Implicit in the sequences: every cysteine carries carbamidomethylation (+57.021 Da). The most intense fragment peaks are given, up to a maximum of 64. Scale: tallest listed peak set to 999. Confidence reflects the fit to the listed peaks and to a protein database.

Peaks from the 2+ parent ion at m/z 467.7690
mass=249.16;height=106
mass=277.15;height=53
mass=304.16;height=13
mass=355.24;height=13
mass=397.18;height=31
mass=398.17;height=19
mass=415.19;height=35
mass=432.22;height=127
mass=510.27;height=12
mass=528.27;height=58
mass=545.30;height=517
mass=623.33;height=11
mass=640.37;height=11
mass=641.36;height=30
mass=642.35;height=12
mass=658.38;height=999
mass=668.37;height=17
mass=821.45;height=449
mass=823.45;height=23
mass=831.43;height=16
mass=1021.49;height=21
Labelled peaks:
y2+ +ER	304.16
y3+ +Q	432.22
y4+ +L	545.30
y5+ +I	658.38
y6+ +Y	821.45
b2+ +LY	277.15
y3-NH3+	415.19
y4-NH3+	528.27
y5-H2O+	640.37
y5-NH3+	641.36
a2+	249.16
Top candidate: LYILQER
ID confidence: very strong
Mods: none | Monoisotopic mass: 933.5284 Da | Error: -5.3 ppm | Matched intensity: 93% | Backbone bonds with an ion: 5 of 6 | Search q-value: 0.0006 | Order not fixed by the main ion series: E6-R7

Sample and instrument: Proteolysis: trypsin. The measurements were made on timsTOF Pro.